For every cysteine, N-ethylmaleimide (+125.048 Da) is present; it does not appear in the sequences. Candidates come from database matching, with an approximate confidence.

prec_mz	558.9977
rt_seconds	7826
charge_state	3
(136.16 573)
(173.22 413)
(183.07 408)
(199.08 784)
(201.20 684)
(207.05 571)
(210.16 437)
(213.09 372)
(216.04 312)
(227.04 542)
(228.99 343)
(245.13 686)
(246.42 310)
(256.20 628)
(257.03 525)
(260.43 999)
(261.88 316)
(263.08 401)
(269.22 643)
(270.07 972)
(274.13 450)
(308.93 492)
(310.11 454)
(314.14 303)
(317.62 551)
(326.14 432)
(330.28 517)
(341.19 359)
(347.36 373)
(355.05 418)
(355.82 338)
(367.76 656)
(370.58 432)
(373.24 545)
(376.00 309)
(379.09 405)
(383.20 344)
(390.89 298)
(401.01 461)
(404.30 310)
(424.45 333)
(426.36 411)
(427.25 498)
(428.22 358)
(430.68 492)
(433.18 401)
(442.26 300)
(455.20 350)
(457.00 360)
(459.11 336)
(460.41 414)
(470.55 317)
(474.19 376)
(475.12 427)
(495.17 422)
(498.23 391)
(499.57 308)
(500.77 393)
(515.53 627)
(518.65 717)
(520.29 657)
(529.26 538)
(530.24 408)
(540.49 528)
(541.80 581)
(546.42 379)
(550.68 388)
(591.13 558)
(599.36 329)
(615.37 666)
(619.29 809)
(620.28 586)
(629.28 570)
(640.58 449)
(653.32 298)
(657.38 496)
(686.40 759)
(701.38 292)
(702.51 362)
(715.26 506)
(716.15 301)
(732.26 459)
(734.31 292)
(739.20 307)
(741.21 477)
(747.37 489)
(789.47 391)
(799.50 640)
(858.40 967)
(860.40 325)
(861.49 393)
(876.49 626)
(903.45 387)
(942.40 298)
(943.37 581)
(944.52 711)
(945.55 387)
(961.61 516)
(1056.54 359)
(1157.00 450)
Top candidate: [Delta:H(2)C(2)]-DGALHVIGSLAEILLK (prob. 0.85)
Modifications: an acetaldehyde adduct on the N-terminus | Theoretical neutral mass: 1673.9716 Da | Mass error: -0.2 ppm | Explained intensity: 19% | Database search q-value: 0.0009 | Order taken from the database: D1-G2, I7-G8, E12-I13, L14-K16
What each peak is: b2 199.08; b3 270.07; y3 373.24; b4 383.20; b10 2+ 495.17; b5 520.29; y10 2+ 529.26; y5 615.37; b6 619.29; y6 686.40; y14 2+ 739.20; b8 789.47; y7 799.50; b9 876.49; y10 1056.54

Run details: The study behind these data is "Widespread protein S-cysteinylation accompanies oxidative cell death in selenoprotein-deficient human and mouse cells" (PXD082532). The study covers Homo sapiens and Mus musculus. Recorded for this sample: extract: in-gel tryptic digest. The proteins had been digested by trypsin. Setup: Orbitrap Fusion Lumos, HCD. Fragment m/z values are accurate only to about 0.5.